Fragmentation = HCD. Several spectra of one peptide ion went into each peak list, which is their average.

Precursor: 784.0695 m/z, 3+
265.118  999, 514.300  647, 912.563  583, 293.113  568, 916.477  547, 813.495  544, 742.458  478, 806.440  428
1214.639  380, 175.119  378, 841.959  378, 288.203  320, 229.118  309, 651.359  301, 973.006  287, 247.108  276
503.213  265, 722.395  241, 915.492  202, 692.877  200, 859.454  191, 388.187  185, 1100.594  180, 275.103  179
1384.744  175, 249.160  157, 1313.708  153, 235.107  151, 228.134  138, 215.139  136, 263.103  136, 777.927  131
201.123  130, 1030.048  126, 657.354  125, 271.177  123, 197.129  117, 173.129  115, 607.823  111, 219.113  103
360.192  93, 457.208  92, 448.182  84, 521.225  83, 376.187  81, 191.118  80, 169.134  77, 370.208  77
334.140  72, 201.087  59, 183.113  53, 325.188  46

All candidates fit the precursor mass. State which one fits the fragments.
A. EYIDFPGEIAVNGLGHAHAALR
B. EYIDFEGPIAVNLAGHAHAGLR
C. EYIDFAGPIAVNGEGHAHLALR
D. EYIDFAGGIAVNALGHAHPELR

(D)

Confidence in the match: 0.99
Peak assignments: 175.119: y1, 288.203: y2, 514.300: y4, 651.359: y5, 722.395: y6, 859.454: y7, 916.477: y8, 1100.594: y10, 1214.639: y11, 607.823: y11++, 1313.708: y12, 657.354: y12++, 1384.744: y13, 692.877: y13++, 777.927: y15++, 806.440: y16++, 841.959: y17++, 915.492: y18++, 973.006: y19++, 293.113: b2, 521.225: b4, 271.177: y2-NH3, 275.103: b2-H2O, 388.187: b3-H2O, 503.213: b4-H2O, 265.118: a2, 191.118: int FA-CO, 201.123: int ID-CO, 219.113: int FA, 228.134: int GGI, 229.118: int ID, 235.107: int DF-CO, 263.103: int DF, 334.140: int DFA, 376.187: int IDF